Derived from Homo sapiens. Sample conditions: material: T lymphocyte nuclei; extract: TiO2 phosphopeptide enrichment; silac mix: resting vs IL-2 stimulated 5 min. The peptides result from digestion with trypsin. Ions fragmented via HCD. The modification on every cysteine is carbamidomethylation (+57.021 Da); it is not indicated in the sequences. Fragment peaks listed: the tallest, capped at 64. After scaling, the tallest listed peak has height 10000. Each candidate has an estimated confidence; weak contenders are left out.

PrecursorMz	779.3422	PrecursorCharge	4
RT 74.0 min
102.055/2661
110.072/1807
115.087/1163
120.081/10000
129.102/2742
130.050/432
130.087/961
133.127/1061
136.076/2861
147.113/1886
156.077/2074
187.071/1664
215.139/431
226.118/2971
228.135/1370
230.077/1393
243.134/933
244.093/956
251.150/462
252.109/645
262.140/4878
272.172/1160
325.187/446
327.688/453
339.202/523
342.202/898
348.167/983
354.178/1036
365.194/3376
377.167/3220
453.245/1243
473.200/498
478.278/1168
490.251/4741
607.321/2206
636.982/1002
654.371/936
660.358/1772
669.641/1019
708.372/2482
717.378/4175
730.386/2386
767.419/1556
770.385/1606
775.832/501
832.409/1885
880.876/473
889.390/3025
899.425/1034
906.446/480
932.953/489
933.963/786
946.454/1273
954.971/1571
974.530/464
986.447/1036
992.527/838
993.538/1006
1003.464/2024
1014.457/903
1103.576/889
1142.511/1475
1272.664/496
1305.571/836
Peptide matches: {"INHLEYEDQYKDDN(+0.98)FGEGNDGGILDDK": "60%", "INHLEYEDQYKDDNFGEGNDGGILDDK picked at isotope +1": "35%", "INHLEYEDQYKDDNFGEGN(+0.98)DGGILDDK": "5%"}
Measured neutral mass: 3113.340 Da
Peak assignments (best match): 102.055 -> Imm-E | 110.072 -> Imm-H | 120.081 -> Imm-F | 129.102 -> y1-H2O | 130.087 -> y1-NH3 | 136.076 -> Imm-Y | 147.113 -> y1 | 187.071 -> GE internal | 215.139 -> LE-CO internal | 228.135 -> b2 | 230.077 -> ND internal | 243.134 -> LE internal | 244.093 -> DQ internal | 251.150 -> HL internal | 252.109 -> NH internal | 262.140 -> y2 | 342.202 -> ILD internal | 348.167 -> b3-NH3 | 365.194 -> b3 | 377.167 -> y3 | 478.278 -> b4 | 490.251 -> y4 | 607.321 -> b5 | 660.358 -> y6 | 717.378 -> y7 | 770.385 -> b6 | 832.409 -> y8 | 880.876 -> b14-H2O++ | 899.425 -> b7 | 946.454 -> y9 | 986.447 -> y10-NH3 | 1003.464 -> y10 | 1014.457 -> b8 | 1142.511 -> b9 | 1305.571 -> b10